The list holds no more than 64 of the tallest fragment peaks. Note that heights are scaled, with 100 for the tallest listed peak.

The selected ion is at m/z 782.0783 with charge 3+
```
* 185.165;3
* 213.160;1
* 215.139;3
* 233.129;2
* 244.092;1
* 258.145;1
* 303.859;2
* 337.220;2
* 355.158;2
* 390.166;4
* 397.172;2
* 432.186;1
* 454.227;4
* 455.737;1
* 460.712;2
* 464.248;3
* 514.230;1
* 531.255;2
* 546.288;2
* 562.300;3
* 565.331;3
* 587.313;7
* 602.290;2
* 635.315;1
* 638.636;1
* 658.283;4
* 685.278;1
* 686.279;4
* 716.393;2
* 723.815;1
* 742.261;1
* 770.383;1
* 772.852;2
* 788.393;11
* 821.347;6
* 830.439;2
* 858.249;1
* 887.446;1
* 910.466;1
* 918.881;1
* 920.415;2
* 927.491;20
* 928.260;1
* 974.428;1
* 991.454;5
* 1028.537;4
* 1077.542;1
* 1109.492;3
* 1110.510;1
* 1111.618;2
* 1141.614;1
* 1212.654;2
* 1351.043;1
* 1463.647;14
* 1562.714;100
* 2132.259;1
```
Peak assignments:
mz,ion
927.491,y9
1028.537,y10
185.165,a2
464.248,y9^2
716.393,y7
546.288,y5
1212.654,y12
830.439,y8
1141.614,y11
910.466,y9-NH3
213.160,b2
455.737,y9-NH3^2
258.145,y2-H2O
Call: LVPYEPGNYVALTPNGIGNVEK (confidence 90%)
Chemical formula: C107H166N26O33
Precursor error: +0.9 ppm
Matched intensity: 17%
Bond coverage: 8 of 21
Observed mass: 2343.213 Da

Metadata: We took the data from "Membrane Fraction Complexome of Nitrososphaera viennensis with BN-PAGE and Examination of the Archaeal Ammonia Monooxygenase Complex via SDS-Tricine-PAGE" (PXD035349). Sample origin: Nitrososphaera viennensis EN76. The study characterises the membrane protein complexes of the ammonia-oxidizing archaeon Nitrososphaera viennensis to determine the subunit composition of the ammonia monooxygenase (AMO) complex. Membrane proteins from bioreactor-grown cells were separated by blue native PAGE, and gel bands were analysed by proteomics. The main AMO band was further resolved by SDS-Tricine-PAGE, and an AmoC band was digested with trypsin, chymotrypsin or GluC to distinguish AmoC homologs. The protease here was trypsin. Spectra from Q Exactive HF. Charge deconvolution was applied to those fragments whose charge was readable.